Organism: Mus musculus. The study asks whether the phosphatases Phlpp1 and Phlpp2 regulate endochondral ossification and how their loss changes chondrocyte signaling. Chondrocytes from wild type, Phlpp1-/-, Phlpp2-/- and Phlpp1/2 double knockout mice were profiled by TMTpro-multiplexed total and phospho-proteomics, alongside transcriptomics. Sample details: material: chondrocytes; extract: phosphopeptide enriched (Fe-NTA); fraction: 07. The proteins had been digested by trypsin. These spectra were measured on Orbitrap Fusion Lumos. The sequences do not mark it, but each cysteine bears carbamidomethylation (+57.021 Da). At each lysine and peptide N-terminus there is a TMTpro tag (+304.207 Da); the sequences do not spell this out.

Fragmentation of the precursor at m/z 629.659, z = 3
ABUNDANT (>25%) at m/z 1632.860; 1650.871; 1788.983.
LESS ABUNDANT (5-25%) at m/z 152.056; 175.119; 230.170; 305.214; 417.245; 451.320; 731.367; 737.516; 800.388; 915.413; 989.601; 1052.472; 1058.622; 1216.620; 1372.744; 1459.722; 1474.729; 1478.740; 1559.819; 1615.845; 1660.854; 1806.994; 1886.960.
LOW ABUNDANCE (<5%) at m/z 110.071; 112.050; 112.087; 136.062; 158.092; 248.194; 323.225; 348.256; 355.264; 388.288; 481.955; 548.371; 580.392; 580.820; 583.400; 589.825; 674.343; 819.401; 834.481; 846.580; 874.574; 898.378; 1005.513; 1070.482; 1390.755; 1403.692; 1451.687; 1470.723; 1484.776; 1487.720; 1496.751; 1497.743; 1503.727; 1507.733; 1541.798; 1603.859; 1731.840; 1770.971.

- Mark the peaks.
  417.25 is y3, 175.12 is y1, 1372.74 is b8-H3PO4, 800.39 is y8-H3PO4, 731.37 is y7, 989.60 is b3, 1052.47 is y10-H3PO4, 1886.96 is precursor, 915.41 is y9-H3PO4, 305.21 is whole tag, 1058.62 is b4-H3PO4, 737.52 is b1, 1470.72 is b8, 874.57 is b2, 158.09 is y1-NH3, 110.07 is immonium H, 846.58 is a2, 674.34 is y6, 112.09 is immonium R-NH3

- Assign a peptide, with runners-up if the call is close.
  KHDS[Phospho]GAADLER 0.99